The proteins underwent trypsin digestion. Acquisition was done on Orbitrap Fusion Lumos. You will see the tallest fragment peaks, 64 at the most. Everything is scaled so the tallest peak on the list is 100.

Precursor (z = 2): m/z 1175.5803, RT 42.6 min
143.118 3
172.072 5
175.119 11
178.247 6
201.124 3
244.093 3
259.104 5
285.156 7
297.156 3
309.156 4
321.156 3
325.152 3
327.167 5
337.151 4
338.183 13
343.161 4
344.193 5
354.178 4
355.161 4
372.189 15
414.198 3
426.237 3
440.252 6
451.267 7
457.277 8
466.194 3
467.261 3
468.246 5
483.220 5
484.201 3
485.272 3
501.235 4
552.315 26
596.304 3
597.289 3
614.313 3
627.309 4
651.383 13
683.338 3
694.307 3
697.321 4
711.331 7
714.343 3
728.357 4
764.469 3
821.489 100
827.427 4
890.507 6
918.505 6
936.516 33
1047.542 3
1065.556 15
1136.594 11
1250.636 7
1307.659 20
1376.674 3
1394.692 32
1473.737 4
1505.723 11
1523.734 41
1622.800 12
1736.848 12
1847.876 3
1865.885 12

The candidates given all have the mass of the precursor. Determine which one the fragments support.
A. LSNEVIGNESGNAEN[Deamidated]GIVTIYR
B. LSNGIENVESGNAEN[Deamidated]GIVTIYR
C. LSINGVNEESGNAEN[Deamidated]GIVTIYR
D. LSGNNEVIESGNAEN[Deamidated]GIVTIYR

Candidate B. Ion matches (b and y): 16 for A, 23 for B, 18 for C and 18 for D.

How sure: firm
Marked peaks:
175.119 y1
338.183 y2
451.267 y3
552.315 y4
651.383 y5
764.469 y6
821.489 y7
936.516 y8
1065.556 y9
1136.594 y10
1250.636 y11
1307.659 y12
1394.692 y13
1523.734 y14
1622.800 y15
1736.848 y16
1865.885 y17
201.124 b2
372.189 b4
485.272 b5
614.313 b6
728.357 b7
827.427 b8
321.156 y2-NH3
918.505 y8-H2O
1047.542 y9-H2O
1376.674 y13-H2O
1505.723 y14-H2O
1847.876 y17-H2O
297.156 b3-H2O
354.178 b4-H2O
355.161 b4-NH3
467.261 b5-H2O
468.246 b5-NH3
596.304 b6-H2O
597.289 b6-NH3
711.331 b7-NH3
344.193 a4
457.277 a5
172.072 internal NG
244.093 internal EN
259.104 internal SNG
285.156 internal NGI
325.152 internal ENV-H2O
343.161 internal ENV
414.198 internal NGIE